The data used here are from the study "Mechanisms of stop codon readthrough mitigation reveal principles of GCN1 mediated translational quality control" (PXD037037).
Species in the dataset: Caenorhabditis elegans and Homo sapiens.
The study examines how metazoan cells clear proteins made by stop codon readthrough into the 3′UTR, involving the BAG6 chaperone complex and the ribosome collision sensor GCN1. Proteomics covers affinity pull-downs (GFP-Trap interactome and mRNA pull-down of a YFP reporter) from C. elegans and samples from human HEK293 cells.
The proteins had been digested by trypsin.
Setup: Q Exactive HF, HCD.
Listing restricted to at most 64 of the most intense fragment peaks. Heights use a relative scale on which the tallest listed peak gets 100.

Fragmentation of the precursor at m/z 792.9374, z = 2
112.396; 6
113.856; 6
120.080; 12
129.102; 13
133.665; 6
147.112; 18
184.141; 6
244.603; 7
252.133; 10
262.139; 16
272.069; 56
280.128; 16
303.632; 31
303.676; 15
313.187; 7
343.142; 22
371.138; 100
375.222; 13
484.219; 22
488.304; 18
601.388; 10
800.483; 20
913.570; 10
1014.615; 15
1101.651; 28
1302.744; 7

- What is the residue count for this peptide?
  14 residues.

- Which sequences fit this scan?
  (pyro)-QC(cam)VLSTLAQLLLDK - 0.99

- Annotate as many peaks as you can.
  371.14 is b(3), 272.07 is b(2), 1101.65 is y(10), 343.14 is a(3), 484.22 is b(4), 800.48 is y(7), 147.11 is y(1), 488.30 is y(4), 262.14 is y(2), 1014.62 is y(9), 375.22 is y(3), 129.10 is y(1)-H2O, 601.39 is y(5), 913.57 is y(8), 313.19 is internal LAQ

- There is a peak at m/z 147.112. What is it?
  The annotation at m/z 147.112 is y(1), which stands for the last residue (K), charge 1+.

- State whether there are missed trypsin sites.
  Zero.

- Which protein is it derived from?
  Midasin (MDN1, Q9NU22, Homo sapiens), residues 42 to 55.